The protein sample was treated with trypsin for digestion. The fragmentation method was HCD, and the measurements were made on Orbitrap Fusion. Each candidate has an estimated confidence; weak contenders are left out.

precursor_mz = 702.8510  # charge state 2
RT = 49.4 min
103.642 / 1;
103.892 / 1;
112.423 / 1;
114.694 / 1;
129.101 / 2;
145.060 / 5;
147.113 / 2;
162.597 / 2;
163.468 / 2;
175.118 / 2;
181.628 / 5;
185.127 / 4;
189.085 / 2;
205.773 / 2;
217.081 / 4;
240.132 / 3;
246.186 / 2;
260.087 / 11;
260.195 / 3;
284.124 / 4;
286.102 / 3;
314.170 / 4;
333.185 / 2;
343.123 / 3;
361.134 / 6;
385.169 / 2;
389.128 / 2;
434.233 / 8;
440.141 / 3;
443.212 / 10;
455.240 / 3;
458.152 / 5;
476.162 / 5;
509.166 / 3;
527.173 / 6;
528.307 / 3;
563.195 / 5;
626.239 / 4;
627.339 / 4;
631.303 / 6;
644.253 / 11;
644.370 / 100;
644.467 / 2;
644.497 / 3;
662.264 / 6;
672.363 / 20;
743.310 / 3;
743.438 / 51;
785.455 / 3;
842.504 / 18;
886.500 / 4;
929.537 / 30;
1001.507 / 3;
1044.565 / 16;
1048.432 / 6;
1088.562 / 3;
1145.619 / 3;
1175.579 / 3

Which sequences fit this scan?
SGDTDSVVPITGTR (0.99)

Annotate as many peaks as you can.
145.060 = b2, 175.118 = y1, 189.085 = int(DT-CO), 217.081 = int(DT), 260.087 = b3, 333.185 = y3, 343.123 = b4-H2O, 361.134 = b4, 389.128 = int(GDTD), 434.233 = y4, 458.152 = b5-H2O, 476.162 = b5, 563.195 = b6, 627.339 = y6-NH3, 644.253 = b7-H2O, 644.370 = y6, 662.264 = b7, 743.310 = b8-H2O, 743.438 = y7, 842.504 = y8, 929.537 = y9, 1044.565 = y10, 1145.619 = y11

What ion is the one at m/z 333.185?
The ion y3 gives the peak at m/z 333.185; it corresponds to the last 3 residues (GTR), charge 1+.

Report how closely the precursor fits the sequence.
Theory gives m/z 702.8519; the error is then -1.3 ppm.